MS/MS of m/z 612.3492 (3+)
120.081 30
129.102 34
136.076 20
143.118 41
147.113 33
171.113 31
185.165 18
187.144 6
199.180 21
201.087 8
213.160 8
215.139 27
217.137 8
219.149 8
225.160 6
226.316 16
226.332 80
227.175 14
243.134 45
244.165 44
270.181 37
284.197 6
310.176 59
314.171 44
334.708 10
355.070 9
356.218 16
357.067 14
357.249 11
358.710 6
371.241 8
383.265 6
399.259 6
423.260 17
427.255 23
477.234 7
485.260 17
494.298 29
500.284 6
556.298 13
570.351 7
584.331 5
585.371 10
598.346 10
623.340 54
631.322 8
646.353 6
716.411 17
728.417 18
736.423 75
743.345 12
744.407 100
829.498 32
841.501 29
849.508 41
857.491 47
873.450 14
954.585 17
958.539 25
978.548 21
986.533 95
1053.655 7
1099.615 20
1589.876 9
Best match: ITRLEMLEIIEAIYK (prob. 99%)
Modified residues: none
Theoretical neutral mass: 1834.0274 Da
Error: -0.9 ppm
Bond coverage: 11 of 14
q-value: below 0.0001
Neutral mass: 1834.026 Da
Order taken from the database: I1-T2, L4-M6
Annotated peaks:
129.102: y1-18
136.076: immonium Y
147.113: y1
187.144: a2
199.180: internal-II-28
201.087: internal-EA
215.139: b2
227.175: internal-II
243.134: internal-LE
310.176: y2
314.171: internal-IEA
356.218: internal-LEI
371.241: b3
423.260: y3
427.255: internal-IIEA
477.234: internal-EAIY
485.260: b8-17^2
494.298: y4
500.284: internal-TRLE
598.346: b10-17^2
623.340: y5
716.411: a6
736.423: y6
744.407: b6
829.498: a7
849.508: y7
857.491: b7
958.539: a8
978.548: y8
986.533: b8
1099.615: b9
Further peaks fit a co-eluting peptide: GIVLLEELLPK, charge 2, m/z 612.38; its peaks: b2 171.113, y2 244.165, b3 270.181, y3 357.249, b4 383.265, y6 728.417, y7 841.501, y8 954.585, y9 1053.655

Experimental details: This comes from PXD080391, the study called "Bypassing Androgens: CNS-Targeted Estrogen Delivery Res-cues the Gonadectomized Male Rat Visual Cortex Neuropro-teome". Organism: Rattus norvegicus. Experimental condition: strain: Brown Norway; material: visual cortex; treatment: orchiectomy. For digestion, trypsin was used. Instrument used: Orbitrap Exploris 480.